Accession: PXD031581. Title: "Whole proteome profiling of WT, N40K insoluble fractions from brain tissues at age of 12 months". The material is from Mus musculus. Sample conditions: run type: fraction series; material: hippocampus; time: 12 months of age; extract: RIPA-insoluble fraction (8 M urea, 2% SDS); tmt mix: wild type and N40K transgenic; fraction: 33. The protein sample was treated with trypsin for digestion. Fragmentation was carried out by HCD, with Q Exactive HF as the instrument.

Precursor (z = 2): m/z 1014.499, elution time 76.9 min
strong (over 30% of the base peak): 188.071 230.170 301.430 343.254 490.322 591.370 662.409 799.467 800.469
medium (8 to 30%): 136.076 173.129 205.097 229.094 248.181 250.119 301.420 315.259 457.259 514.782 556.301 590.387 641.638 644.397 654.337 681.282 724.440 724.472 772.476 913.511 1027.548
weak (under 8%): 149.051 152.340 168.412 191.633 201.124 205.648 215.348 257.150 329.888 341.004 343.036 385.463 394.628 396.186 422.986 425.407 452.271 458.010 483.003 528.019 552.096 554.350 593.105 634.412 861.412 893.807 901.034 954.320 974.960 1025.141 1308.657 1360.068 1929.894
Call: (tmt)-LFTAHNNM(ox)TNYATVW
Reliability: 99%
Alternative assignments: none close
Mods: a TMT 6/10/11-plex tag on the N-terminus and oxidation on M8
Share of listed intensity explained: 48%
Source protein: ATP-dependent RNA helicase A (Dhx9, O70133)
Location: 740-754
Protein's organism: Mus musculus
Stretches of unproven order: M8-V14
Assignments:
136.076 → immonium Y
205.097 → y1
230.170 → cleaved tag
315.259 → a1
343.254 → b1
490.322 → b2
591.370 → b3
634.412 → a4
644.397 → b4-H2O
662.409 → b4
799.467 → b5
800.469 → b5 isotope
913.511 → b6
1027.548 → b7